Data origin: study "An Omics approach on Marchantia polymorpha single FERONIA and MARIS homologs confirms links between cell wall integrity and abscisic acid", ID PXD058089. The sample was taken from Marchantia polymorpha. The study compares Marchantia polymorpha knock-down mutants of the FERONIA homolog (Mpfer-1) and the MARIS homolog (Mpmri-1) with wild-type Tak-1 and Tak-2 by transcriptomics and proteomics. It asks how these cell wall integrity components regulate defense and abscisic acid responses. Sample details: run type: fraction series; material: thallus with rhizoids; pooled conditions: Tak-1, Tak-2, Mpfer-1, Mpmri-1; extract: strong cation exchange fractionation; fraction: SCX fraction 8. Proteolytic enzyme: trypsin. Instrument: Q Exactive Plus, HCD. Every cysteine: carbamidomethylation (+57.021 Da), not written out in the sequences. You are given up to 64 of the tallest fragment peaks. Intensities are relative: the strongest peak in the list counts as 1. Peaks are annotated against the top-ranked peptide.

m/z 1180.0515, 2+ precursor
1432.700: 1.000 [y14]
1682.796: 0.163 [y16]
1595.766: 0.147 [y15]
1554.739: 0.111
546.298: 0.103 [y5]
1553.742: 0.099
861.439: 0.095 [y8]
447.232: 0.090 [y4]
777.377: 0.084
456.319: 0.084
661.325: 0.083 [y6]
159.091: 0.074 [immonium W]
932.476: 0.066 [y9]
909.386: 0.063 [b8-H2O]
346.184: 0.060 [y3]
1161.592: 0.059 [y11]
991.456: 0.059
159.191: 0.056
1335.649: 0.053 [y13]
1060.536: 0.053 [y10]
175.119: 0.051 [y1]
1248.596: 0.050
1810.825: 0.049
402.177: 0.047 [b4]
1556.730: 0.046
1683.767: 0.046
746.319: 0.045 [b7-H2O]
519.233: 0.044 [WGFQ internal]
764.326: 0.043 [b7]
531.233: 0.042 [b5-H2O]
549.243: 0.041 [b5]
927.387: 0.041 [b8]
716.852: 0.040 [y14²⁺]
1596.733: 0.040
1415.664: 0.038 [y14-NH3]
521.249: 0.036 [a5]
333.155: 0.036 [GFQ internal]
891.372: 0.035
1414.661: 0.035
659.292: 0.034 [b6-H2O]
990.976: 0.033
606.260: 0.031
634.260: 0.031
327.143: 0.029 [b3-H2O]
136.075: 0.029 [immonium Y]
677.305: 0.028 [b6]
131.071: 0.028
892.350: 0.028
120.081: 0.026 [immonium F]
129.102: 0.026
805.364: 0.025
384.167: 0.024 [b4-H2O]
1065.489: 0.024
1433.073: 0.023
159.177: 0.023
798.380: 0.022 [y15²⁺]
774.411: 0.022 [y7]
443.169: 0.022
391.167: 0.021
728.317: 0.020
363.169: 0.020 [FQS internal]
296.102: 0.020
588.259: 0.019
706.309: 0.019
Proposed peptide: ASWGFQSYPSSTQASLDVTGNR (prob. 0.99)
Modified residues: none | Elemental formula: C102H151N29O36 | Calculated mass: 2358.0877 Da | Precursor error: +0.3 ppm | Explained intensity: 71% | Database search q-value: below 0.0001 | Observed mass: 2358.088 Da